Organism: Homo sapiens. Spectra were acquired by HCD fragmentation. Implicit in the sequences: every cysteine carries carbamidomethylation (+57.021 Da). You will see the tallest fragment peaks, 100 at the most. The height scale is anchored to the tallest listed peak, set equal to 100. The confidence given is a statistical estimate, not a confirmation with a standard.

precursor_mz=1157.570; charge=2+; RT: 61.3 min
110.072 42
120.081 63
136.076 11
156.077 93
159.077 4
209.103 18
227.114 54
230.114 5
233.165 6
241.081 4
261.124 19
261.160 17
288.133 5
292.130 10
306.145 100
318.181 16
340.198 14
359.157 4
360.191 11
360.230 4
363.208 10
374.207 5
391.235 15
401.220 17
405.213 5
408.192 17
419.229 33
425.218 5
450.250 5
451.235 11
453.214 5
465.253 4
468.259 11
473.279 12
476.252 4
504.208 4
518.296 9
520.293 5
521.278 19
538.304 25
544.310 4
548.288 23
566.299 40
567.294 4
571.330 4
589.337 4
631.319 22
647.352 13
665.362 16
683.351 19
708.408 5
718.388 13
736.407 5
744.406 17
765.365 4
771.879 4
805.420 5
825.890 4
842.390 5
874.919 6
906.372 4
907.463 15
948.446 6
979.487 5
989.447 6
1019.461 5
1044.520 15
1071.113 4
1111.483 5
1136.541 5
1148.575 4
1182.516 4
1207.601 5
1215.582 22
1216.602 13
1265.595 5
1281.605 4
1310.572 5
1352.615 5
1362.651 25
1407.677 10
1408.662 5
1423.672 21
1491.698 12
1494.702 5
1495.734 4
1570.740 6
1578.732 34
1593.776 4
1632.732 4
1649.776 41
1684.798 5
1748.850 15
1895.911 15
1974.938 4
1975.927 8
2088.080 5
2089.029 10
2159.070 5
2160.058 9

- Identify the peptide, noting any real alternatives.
  1. TGFLFVASEFGNHYLYQIAH | 0.99

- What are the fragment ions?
  306.145 is b3, 156.077 is y1, 120.081 is imm. F, 227.114 is y2, 110.072 is imm. H, 1649.776 is y14, 566.299 is b5, 1578.732 is y13, 419.229 is b4, 538.304 is a5, 1362.651 is y11, 548.288 is b5-H2O, 631.319 is y5, 1215.582 is y10, 209.103 is y2-H2O, 744.406 is y6, 401.220 is b4-H2O, 261.160 is int(FL), 665.362 is b6, 318.181 is int(GFL), 391.235 is a4, 907.463 is y7, 1748.850 is y15, 1044.520 is y8, 1895.911 is y16, 340.198 is y3, 647.352 is b6-H2O, 718.388 is b7-H2O, 1491.698 is y12, 468.259 is y4, 136.076 is imm. Y, 451.235 is y4-NH3, 292.130 is int(YQ), 1407.677 is b13, 2160.058 is b19 M+1, 518.296 is int(LYQI), 1975.927 is b17 M+1, 233.165 is int(FL-CO), 1570.740 is b14, 948.446 is y16 2+, 874.919 is y15 2+, 450.250 is y4-H2O, 405.213 is int(LYQ), 736.407 is b7, 708.408 is a7, 805.420 is b8-H2O, 2159.070 is b19, 288.133 is b3-H2O, 1148.575 is prec-H2O 2+, 1974.938 is b17, 465.253 is int(GFLF), 1632.732 is y14-NH3, 476.252 is int(YQIA), 360.230 is int(LFV), 159.077 is b2

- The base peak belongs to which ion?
  You are looking at b3 at m/z 306.145, which corresponds to the first 3 residues (TGF), charge 1+.

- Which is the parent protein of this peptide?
  Splicing factor 3B subunit 3 (SF3B3, Q15393), residues 344 to 363.

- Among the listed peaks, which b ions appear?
  b2, b3, b4, b5, b6, b7, b13, b14, b17 and b19.

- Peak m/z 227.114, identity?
  Ion y2 is the peak at m/z 227.114: the last 2 residues (AH), charge 1+.